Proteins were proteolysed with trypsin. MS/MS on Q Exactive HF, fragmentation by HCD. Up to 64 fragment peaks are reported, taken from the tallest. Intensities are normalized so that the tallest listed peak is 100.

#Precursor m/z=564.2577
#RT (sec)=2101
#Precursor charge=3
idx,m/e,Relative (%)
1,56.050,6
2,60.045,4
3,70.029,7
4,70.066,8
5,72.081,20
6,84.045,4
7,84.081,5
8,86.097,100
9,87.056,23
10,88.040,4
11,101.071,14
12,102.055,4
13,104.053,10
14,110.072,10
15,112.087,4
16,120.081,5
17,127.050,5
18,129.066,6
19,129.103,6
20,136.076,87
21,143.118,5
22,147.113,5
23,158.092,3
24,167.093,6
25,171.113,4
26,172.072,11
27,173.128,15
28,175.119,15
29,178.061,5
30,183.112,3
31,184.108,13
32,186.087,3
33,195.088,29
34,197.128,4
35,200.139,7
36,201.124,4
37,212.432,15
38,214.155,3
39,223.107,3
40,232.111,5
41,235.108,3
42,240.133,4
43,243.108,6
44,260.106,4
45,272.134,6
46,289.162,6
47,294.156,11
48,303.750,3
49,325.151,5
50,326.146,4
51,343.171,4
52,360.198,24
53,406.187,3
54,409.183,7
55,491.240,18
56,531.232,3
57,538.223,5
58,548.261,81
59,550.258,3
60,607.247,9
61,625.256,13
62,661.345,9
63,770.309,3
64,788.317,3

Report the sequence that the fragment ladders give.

The precursor has m/z 564.2577 and charge 3+, which gives a neutral mass of 1689.751 Da.

y series from the C-terminal end, starting value H2O + H+ (19.018):
y1 175.119: +156.101 = R
y2 289.162: +114.043 = N
y3 360.198: +71.036 = A
y4 491.240: +131.042 = M
y5 548.261: +57.021 = G
y6 661.345: +113.084 = L/I
The last y ion falls 1029.41 short of MH+, which corresponds to a stretch that the mass alone does not identify

From a start of one proton (1.007), the b ions read from the N-terminal end:
b2 195.088: +194.081 = possibly G + H (order not shown)
b3 294.156: +99.068 = V
b4 409.183: +115.027 = D
b5 538.223: +129.040 = E
b6 625.256: +87.033 = S
b7 788.317: +163.061 = Y

The complement of y 661.345 lies 242.10 from b 788.317: possibly N + Q (order not shown)

These steps get as far as [gap 194.081]VDESY[gap 242.10]LGMANR, leaving the gaps open. Each L may be isoleucine.

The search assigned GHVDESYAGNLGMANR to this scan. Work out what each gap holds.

GH weighs 194.080, for the gap of 194.081.
AGN weighs 242.102, for the gap of 242.10.
Calculated mass 1689.753 Da; observed 1689.751 Da.

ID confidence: high
Peaks accounted for:
L/I immonium	86.097
Y immonium	136.076
y5	548.261
b2	195.088
y3	360.198
N immonium	87.056
V immonium	72.081
y4	491.240
y1	175.119
int(AG-CO)	101.071
b6	625.256
b3	294.156
int(GN)	172.072
M immonium	104.053
H immonium	110.072
b6-H2O	607.247
y6	661.345
b4	409.183
int(AGN)	243.108
y2-NH3	272.134
a2	167.093
y2	289.162
int(AG)	129.066
int(LG-CO)	143.118
b5	538.223
E-H2O immonium	84.045
y3-NH3	343.171
int(LG)	171.113
S immonium	60.045
R-NH3 immonium	112.087
D immonium	88.040
E immonium	102.055
int(GMA)	260.106
y5-NH3	531.232
b7-H2O	770.309
y1-NH3	158.092
int(AN)	186.087
b7	788.317
int(YA)	235.108